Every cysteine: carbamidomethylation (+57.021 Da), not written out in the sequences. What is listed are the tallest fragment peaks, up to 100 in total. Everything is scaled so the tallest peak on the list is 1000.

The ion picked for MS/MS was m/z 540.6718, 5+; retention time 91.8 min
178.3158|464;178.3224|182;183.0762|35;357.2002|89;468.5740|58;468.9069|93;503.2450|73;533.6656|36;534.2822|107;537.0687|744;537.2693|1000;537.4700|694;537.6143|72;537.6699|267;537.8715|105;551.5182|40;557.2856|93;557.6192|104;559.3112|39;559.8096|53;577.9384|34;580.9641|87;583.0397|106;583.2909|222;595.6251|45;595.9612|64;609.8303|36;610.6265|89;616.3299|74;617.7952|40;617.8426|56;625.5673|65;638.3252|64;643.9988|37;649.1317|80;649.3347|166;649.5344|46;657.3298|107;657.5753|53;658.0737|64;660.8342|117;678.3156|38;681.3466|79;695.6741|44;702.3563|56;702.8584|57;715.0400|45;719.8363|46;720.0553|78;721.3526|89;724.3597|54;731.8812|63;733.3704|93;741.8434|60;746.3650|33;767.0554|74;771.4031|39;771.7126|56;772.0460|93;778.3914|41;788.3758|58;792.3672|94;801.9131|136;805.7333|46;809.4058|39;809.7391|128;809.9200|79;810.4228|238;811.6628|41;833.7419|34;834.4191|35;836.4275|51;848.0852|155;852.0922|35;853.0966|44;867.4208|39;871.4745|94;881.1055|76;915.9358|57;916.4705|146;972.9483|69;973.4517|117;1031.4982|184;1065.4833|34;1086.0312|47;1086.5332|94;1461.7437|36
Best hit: EAGLDLDGKDEHGQTFVDLIKDQR
Posterior probability: 0.99
Mods: none
Chemical formula: C115H183N33O42
Theoretical neutral mass: 2698.3198 Da
Error: +1.0 ppm
Observed mass: 2698.323 Da
Order not shown by the fragments: A2-G3, E11-Q14, F16-V17, D22-Q23
Identified fragments: 537.2693 is prec-NH3⁵⁺ | 537.0687 is prec-H2O⁵⁺ | 537.4700 is prec-NH3⁵⁺+i | 537.6699 is prec-NH3⁵⁺+2i | 1031.4982 is c10 | 848.0852 is c23³⁺ | 916.4705 is c9 | 973.4517 is c18²⁺+i | 657.3298 is z17³⁺ | 537.8715 is prec-NH3⁵⁺+3i | 557.6192 is z14³⁺+i | 871.4745 is z7 | 792.3672 is c15²⁺ | 1086.5332 is c20²⁺+i | 733.3704 is z19³⁺ | 772.0460 is z20³⁺+i | 557.2856 is z14³⁺ | 610.6265 is c17³⁺ | 616.3299 is c6 | 767.0554 is c21³⁺ | 503.2450 is c5 | 972.9483 is c18²⁺ | 638.3252 is z16³⁺ | 595.9612 is z15³⁺+i | 741.8434 is c14²⁺ | 788.3758 is c8 | 617.8426 is y10²⁺ | 771.7126 is z20³⁺ | 724.3597 is c20³⁺ | 559.8096 is z9²⁺+i | 1086.0312 is c20²⁺ | 595.6251 is z15³⁺ | 695.6741 is z18³⁺ | 809.4058 is z21³⁺ | 559.3112 is z9²⁺ | 609.8303 is z10²⁺ | 852.0922 is z23³⁺ | 183.0762 is b2-H2O

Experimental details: Peptides were produced with trypsin as the protease. Fragmentation | EThcD.